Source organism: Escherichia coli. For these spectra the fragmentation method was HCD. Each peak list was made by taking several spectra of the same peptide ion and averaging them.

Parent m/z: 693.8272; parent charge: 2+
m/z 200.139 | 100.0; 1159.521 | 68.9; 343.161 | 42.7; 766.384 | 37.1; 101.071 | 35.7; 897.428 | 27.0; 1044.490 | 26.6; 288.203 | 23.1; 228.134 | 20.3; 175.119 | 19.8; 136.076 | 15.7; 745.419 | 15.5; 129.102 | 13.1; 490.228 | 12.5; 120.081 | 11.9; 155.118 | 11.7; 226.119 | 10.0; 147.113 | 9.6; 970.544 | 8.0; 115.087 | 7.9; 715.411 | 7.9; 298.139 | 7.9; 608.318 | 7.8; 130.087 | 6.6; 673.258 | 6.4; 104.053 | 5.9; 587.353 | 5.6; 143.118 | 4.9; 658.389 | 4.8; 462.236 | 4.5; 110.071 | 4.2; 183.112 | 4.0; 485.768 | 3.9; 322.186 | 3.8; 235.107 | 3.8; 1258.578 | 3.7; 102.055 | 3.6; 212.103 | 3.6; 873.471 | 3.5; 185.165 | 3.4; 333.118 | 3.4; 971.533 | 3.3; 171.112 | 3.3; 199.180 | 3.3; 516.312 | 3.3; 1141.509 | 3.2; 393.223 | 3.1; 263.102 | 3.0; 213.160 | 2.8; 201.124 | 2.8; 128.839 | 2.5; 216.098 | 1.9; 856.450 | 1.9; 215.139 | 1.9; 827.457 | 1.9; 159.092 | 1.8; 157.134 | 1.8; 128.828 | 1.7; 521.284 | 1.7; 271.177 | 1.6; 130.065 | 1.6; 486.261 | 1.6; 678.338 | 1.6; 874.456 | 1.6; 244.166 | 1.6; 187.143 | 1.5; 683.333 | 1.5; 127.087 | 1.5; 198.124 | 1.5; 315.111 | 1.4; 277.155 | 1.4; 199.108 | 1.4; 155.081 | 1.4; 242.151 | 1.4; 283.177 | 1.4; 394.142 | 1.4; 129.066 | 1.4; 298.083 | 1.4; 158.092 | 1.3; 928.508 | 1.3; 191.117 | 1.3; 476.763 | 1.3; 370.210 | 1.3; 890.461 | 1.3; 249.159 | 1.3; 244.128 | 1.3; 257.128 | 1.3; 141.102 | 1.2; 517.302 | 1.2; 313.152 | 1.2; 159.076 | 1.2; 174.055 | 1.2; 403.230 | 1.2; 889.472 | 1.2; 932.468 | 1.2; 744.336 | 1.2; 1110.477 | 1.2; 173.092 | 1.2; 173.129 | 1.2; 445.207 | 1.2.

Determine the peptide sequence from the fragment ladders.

The neutral mass of the precursor (m/z 693.8272, 2+) is 1385.640 Da.

In the y series, reading runs from the C-terminus and begins at water plus a proton (19.018):
y1 175.119: +156.101 = R
y2 322.186: +147.067 = F
y3 393.223: +71.037 = A
y4 521.284: +128.061 = Q
y5 608.318: +87.034 = S
y7 766.384: +158.066 = a gap (could be A + S, or G + T, in either order)
y8 897.428: +131.044 = M
y9 1044.490: +147.062 = F
y10 1159.521: +115.031 = D
y11 1258.578: +99.057 = V
MH+ minus the last y ion: 128.07 = a gap (could be Q, or A + G, in either order)

b ladder (N-terminus first), start = proton (1.007):
b ion 129.066: +128.059 = a gap (could be Q, or A + G, in either order)
b ion 228.134: +99.068 = V
b ion 343.161: +115.027 = D
b ion 490.228: +147.067 = F

Reading, N- to C-terminus: <128.059>VDFM<158.066>SQAFR (unresolved stretches are given as masses).

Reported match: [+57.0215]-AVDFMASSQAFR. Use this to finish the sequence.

The gap of 128.059 is [+57.0215]-A, calculated 128.059.
The gap of 158.066 is AS, calculated 158.069.
Calculated mass 1385.640 Da; observed 1385.640 Da.

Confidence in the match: 99%
Peak assignments:
ion	m/z
a(1)	101.07
imm(M)	104.05
imm(F)	120.08
b(1)	129.07
y(1)-NH3	158.09
int AS	159.08
y(1)	175.12
a(2)	200.14
int SQ	216.10
b(2)	228.13
int DF-CO	235.11
int DF	263.10
y(2)	322.19
b(3)	343.16
y(3)	393.22
int DFM	394.14
a(4)	462.24
b(4)	490.23
y(4)	521.28
y(5)	608.32
y(7)	766.38
y(8)	897.43
y(9)	1044.49
y(10)-H2O	1141.51
y(10)	1159.52
y(11)	1258.58